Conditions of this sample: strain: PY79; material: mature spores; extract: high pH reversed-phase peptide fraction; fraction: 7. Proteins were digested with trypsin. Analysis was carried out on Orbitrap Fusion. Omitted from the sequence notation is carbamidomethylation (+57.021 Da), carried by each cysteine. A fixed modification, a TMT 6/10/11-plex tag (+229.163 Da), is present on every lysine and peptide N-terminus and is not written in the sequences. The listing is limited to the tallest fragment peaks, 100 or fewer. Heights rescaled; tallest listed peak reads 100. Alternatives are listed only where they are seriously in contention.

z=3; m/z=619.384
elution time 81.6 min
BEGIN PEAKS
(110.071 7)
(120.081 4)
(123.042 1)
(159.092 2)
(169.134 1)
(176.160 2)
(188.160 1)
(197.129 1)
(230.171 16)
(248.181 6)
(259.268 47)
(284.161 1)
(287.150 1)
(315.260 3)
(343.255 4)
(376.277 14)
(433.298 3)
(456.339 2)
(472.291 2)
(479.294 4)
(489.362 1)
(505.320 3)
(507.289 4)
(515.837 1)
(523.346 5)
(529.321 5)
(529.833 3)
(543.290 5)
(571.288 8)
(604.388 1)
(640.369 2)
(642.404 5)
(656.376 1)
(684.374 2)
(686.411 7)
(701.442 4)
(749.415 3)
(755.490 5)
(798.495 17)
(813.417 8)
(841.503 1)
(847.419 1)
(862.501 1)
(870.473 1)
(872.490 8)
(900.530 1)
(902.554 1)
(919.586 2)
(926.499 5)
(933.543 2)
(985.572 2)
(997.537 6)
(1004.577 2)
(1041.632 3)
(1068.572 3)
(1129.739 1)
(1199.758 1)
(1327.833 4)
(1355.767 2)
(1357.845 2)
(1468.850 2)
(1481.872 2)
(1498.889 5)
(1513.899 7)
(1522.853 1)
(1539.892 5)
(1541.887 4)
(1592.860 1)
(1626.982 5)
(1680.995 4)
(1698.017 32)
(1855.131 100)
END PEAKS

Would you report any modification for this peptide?
None to report.

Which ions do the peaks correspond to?
376.28: y1 +K
505.32: y2 +E
604.39: y3 +V
701.44: y4 +P
798.50: y5 +P
1327.83: y9
1513.90: y11 +GE
343.26: b1 +L
529.32: b3 +GE
642.40: b4 +I
755.49: b5 +L
902.55: b6 +F
529.83: b7^2 +R
1041.63: b7-NH3
315.26: a1
120.08: F immonium
230.17: intact tag

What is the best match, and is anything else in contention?
LGEILFRPPVEK
Confidence in the match: 0.99

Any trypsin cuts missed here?
There are none.

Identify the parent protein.
Uncharacterized hydrolase YcgS (ycgS, P94396), residues 136 to 147.

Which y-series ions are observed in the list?
y1, y2, y3, y4, y5, y9 and y11.

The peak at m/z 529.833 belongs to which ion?
The ion b7^2 gives the peak at m/z 529.833; it corresponds to the first 7 residues (LGEILFR), charge 2+.